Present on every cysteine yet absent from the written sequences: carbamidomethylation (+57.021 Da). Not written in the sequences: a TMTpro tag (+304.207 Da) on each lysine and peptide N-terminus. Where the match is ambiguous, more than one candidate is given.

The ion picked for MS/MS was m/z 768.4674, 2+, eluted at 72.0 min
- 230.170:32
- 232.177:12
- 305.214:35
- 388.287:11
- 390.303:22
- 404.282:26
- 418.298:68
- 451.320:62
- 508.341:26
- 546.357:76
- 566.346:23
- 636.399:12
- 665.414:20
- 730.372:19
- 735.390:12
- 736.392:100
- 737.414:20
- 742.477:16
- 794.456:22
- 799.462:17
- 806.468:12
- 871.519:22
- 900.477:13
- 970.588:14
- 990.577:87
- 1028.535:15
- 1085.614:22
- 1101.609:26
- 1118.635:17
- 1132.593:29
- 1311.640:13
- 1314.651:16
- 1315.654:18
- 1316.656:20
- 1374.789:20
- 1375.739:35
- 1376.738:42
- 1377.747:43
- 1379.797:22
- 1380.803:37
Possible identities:
#1 IQPVEVDK - 99%
Formula: C57[13C]14H120N12[15N]4O20 | Monoisotopic mass: 1534.9216 Da | Precursor error: -0.9 ppm | Explained intensity: 46% | Cleavages seen: 6 of 7 | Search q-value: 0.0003 | Protein match: Glycine dehydrogenase (decarboxylating), mitochondrial (GLDC, P23378) | Protein positions: 665-672 | Protein's organism: Homo sapiens | Measured neutral mass: 1534.920 Da | Order not shown by the fragments: P3-V4
Peak assignments:
305.214 → intact tag
390.303 → a1
418.298 → b1
451.320 → y1
546.357 → b2
566.346 → y2
665.414 → y3
742.477 → b4
794.456 → y4
871.519 → b5
970.588 → b6
990.577 → y6
1085.614 → b7
1101.609 → y7-NH3
1118.635 → y7

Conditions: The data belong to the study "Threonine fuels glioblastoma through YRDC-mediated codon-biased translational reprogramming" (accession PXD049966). The sample comes from Homo sapiens. Cell pellets lysed in NP-40 buffer with protease and phosphatase inhibitors; 50 µg protein trypsin-digested, TMTpro labelled, fractionated, and analysed on an Orbitrap Fusion Lumos with MS2 acquisition. Experimental condition: strain: GSC456; material: glioblastoma stem cells; health: glioblastoma; fraction: 04. Digestion was done with trypsin. Run on Orbitrap Fusion Lumos, fragmented with HCD.